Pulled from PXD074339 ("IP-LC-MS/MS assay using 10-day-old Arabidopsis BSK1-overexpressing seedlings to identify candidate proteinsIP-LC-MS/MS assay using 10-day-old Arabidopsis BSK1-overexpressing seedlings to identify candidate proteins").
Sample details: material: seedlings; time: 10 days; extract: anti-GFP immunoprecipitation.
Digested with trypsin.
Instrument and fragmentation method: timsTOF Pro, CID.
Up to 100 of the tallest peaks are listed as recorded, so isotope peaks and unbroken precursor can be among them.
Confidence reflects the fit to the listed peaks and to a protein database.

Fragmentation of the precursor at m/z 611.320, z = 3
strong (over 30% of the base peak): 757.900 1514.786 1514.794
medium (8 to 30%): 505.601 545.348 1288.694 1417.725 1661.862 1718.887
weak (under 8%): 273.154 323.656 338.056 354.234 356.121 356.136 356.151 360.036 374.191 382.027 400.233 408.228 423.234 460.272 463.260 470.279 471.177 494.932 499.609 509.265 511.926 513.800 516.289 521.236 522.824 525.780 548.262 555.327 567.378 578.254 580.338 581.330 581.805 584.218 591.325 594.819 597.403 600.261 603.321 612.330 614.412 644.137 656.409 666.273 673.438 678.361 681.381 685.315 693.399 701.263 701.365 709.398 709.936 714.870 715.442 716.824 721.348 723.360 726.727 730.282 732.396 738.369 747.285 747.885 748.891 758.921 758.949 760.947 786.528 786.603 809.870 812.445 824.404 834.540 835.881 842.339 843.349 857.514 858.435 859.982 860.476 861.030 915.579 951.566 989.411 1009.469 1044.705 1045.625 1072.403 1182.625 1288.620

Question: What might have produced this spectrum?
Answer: LGFPEEDEEIKKLER
Estimated confidence: 99%
Could also be: none in contention

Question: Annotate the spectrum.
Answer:
m/z 545.35: y4
m/z 673.44: y5
m/z 786.53: y6
m/z 915.58: y7
m/z 1288.69: y10
m/z 1417.73: y11
m/z 1514.79: y12
m/z 757.90: y12²⁺
m/z 505.60: y12³⁺
m/z 1661.86: y13
m/z 1718.89: y14
m/z 656.41: y5-NH3
m/z 513.80: y8-H2O²⁺
m/z 356.15: PEE internal
m/z 471.18: PEED internal